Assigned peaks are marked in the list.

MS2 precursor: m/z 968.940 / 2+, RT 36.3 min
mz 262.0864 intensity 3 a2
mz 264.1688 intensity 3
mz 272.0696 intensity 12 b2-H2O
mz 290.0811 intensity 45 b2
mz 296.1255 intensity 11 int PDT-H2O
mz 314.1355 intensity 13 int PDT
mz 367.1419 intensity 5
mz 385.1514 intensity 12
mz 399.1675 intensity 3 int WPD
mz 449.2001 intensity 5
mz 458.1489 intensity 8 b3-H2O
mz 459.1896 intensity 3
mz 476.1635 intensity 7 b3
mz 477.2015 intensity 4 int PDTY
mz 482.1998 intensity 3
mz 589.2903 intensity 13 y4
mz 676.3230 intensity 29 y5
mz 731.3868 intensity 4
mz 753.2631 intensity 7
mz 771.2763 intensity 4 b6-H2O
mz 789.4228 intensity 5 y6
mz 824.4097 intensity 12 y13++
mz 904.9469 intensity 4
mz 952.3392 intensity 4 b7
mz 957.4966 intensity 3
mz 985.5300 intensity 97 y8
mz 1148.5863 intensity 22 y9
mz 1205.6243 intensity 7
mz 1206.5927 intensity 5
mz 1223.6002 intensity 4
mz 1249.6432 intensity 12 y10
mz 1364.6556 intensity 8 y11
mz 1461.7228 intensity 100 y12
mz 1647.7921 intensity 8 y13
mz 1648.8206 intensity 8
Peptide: EC[+57.0215]WPDTYPVISPWMR [0.99]
PTMs: carbamidomethylation on C2
Explained intensity: 85%
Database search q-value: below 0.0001
Protein: histidine kinase (MXAN_2785, Q1D8M1)
Residues: 156-170
Taxon: Myxococcus xanthus

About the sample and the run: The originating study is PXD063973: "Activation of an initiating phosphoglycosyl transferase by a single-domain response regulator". The sample originates from Myxococcus xanthus DK 1622. The sample: strain: DK1622 background; material: cells. Protease for the digest: trypsin. Fragmentation was carried out by HCD, with Orbitrap Exploris 480 as the instrument.